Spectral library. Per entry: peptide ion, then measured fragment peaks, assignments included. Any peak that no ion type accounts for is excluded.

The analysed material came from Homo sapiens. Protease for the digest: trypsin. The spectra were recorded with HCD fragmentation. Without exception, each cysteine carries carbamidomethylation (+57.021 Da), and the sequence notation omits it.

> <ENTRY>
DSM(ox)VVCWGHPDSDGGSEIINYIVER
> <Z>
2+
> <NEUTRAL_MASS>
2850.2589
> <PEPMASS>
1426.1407
175.118 = 0.141 "y1"
350.101 = 0.242 "b3"
381.165 = 0.069 "int(WGH)"
385.171 = 0.129 "b4-64"
403.229 = 0.109 "y3"
404.138 = 0.047 "int(CWG)"
421.175 = 0.067 "a4"
449.168 = 0.213 "b4"
484.239 = 0.059 "b5-64"
516.314 = 0.066 "y4"
541.196 = 0.067 "int(CWGH)"
548.238 = 0.106 "b5"
644.271 = 0.048 "b6-64"
679.378 = 0.052 "y5"
793.421 = 0.115 "y6"
882.423 = 0.071 "y16(2+)"
906.505 = 0.089 "y7"
941.949 = 0.102 "y17-18(2+)"
950.959 = 0.055 "y17(2+)"
1019.596 = 0.068 "y8"
1024.428 = 0.217 "b9-64"
1060.430 = 0.119 "a9"
1072.515 = 0.051 "y19(2+)"
1088.434 = 0.090 "b9"
1152.522 = 0.052 "y20(2+)"
1349.703 = 0.385 "y12"
1394.130 = 0.443 "precursor-64(2+)"
1464.744 = 0.049 "y13"
1551.759 = 0.211 "y14"
1666.805 = 0.067 "y15"
1745.859 = 0.052 "y16-18"
1746.842 = 0.068 "y16-17"
1763.840 = 1.000 "y16"
1900.927 = 0.052 "y17"
1957.929 = 0.122 "y18"
How sure: very high, 99%